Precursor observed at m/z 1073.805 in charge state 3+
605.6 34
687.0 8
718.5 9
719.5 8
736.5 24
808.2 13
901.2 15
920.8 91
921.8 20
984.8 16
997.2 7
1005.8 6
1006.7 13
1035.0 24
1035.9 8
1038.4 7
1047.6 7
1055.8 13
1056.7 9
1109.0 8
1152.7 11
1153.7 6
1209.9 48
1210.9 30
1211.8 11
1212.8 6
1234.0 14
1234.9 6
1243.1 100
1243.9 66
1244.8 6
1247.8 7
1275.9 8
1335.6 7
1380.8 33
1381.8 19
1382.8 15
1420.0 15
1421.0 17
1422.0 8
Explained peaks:
ion	m/z
y14	984.8
y15	1055.8
y17	1209.9
y17 2+	605.6
y22 2+	808.2
y25 2+	920.8
b8	736.5
b11	1005.8
b12	1152.7
b14	1380.8
y31-H2O 2+	1234.0
b8-H2O	718.5
b22-H2O 2+	997.2
y15 isotope	1056.7
b12 isotope	1153.7
y17 isotope	1210.9
b14 isotope	1381.8
Candidates: {"MYQGAGGAPGDM[Oxidation]PMPGAGAGGYPGAGGGGAGAGAGAGPK": 0.35, "MYQGAGGAPGDMPM[Oxidation]PGAGAGGYPGAGGGGAGAGAGAGPK": 0.15, "M[Oxidation]YQGAGGAPGDMPMPGAGAGGYPGAGGGGAGAGAGAGPK": 0.10, "anything else": 0.40}
Precursor neutral mass: 3218.393 Da

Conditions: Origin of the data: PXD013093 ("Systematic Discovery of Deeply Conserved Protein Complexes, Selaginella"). The biological material was derived from Selaginella moellendorffii. Co-fractionation mass spectrometry of a native protein extract from the spike moss Selaginella moellendorffii to discover conserved protein complexes. One extract from green tissue was separated by size exclusion chromatography and by a triple-column ion exchange series, and each fraction was analysed by LC-MS/MS. The sample: run type: fraction series; material: green tissue; extract: native protein extract, size exclusion chromatography; fraction: SEC fraction 20. The digestion used trypsin. The data come from Orbitrap Fusion Lumos. Fragments were measured at unit resolution, so match them within 0.5 m/z.